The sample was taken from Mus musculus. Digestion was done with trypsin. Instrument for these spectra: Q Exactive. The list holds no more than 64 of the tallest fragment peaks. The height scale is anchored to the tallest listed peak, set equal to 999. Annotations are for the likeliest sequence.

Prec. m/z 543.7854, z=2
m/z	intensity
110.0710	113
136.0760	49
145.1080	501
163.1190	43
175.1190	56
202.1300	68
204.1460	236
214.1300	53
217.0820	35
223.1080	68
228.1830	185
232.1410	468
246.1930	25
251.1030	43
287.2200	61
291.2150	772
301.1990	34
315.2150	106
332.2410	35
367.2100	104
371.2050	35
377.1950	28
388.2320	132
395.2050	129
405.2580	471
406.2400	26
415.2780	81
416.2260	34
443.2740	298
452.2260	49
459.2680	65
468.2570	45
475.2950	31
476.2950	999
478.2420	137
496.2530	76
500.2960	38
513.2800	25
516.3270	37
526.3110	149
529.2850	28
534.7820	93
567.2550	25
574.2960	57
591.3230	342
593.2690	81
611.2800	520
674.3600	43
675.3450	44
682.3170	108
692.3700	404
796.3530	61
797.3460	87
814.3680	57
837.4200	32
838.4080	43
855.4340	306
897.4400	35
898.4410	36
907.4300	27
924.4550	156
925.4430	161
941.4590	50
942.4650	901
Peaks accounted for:
  291.2150 y1
  405.2580 y2
  476.2950 y3
  591.3230 y4
  692.3700 y5
  855.4340 y6
  232.1410 b1
  395.2050 b2
  496.2530 b3
  611.2800 b4
  682.3170 b5
  796.3530 b6
  388.2320 y2-NH3
  459.2680 y3-NH3
  574.2960 y4-NH3
  674.3600 y5-H2O
  675.3450 y5-NH3
  837.4200 y6-H2O
  838.4080 y6-NH3
  377.1950 b2-H2O
  478.2420 b3-H2O
  593.2690 b4-H2O
  204.1460 a1
  367.2100 a2
  468.2570 a3
  534.7820 p-H2O++
  217.0820 int. TD
  136.0760 imm. Y
  145.1080 tag ion
Best match: [iTRAQ4plex]-SYTDANK[iTRAQ4plex], probability 99%
PTMs: an iTRAQ 4-plex tag on the N-terminus and an iTRAQ 4-plex tag on K7
Calculated monoisotopic mass: 1085.5597 Da
Mass error: -3.2 ppm
Bond coverage: 6 of 6
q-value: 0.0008
Peptide ends: one end was not made by the enzyme